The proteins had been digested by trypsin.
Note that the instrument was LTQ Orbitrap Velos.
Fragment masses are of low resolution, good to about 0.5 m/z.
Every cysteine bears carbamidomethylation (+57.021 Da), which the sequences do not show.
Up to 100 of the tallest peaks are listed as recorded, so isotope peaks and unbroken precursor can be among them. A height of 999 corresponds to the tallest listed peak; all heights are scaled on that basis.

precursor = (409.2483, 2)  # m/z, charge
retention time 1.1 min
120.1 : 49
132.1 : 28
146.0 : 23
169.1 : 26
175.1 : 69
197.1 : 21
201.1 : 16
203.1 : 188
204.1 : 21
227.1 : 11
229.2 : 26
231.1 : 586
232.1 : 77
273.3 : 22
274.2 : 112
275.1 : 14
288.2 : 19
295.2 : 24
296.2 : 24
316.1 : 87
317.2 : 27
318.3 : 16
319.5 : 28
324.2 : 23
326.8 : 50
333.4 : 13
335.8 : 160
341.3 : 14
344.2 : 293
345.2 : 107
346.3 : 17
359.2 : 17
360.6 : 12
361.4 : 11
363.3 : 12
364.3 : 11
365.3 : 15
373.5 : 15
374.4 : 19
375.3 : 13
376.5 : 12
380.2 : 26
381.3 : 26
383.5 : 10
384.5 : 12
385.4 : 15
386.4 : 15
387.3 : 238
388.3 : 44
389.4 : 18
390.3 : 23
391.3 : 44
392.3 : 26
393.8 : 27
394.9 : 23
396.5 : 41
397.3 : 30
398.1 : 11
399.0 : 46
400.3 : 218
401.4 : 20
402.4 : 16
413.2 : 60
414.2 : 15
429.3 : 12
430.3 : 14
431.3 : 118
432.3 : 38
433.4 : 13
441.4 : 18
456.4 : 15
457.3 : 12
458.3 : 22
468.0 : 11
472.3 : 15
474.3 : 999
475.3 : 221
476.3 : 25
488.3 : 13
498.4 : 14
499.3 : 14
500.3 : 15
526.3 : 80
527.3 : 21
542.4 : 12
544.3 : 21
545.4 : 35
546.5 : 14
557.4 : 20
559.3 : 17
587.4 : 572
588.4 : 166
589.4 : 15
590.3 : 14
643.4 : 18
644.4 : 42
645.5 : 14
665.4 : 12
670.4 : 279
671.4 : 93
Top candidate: (+26)-FGLSLVR (0.80)
Neutral mass: 816.482 Da
Fragment ions:
- 175.1: y1
- 274.2: y2
- 387.3: y3
- 474.3: y4
- 587.4: y5
- 644.4: y6
- 231.1: b2
- 344.2: b3
- 431.3: b4
- 544.3: b5
- 413.2: b4-18
- 526.3: b5-18
- 146.0: a1
- 203.1: a2
- 316.1: a3
- 400.3: parent-18^2
- 120.1: Imm-F
- 388.3: y3+i
- 414.2: b4-18+i
- 432.3: b4+i
- 475.3: y4+i
- 527.3: b5-18+i
- 588.4: y5+i
- 645.5: y6+i